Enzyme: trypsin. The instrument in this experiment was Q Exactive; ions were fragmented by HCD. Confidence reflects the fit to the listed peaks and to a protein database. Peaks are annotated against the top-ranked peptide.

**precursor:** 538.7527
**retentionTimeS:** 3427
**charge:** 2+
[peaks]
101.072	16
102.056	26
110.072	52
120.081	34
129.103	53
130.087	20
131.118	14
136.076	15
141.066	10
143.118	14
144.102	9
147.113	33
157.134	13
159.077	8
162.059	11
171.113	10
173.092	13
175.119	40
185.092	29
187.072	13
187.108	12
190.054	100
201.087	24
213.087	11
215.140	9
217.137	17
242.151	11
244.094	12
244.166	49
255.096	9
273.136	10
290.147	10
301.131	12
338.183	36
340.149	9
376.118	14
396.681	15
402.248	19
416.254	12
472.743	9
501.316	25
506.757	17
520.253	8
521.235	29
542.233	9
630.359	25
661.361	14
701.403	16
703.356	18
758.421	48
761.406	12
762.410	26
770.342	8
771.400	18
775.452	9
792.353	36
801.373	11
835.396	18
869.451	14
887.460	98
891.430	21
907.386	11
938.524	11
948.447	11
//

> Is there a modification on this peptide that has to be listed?
Yes, as follows: acetylation on the N-terminus and oxidation on M1.

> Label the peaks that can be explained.
101.07 = imm Q, 102.06 = imm E, 162.06 = a1, 175.12 = y1, 190.05 = b1, 255.10 = b2-CH4SO, 376.12 = b3, 402.25 = y3, 501.32 = y4, 506.76 = precursor-CH4SO++, 630.36 = y5, 701.40 = y6, 758.42 = y7, 869.45 = y8-H2O, 887.46 = y8

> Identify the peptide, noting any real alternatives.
{"[Acetyl]-M[Oxidation]EGAEVQVR": "90%"}

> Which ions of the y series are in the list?
y1, y3, y4, y5, y6, y7 and y8.

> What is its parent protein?
ATPase WRNIP1 (WRNIP1, A0A8V0YDY1, Gallus gallus), residues 1 to 9.

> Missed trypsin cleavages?
Missed cleavages: none.

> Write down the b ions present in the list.
b1 and b3.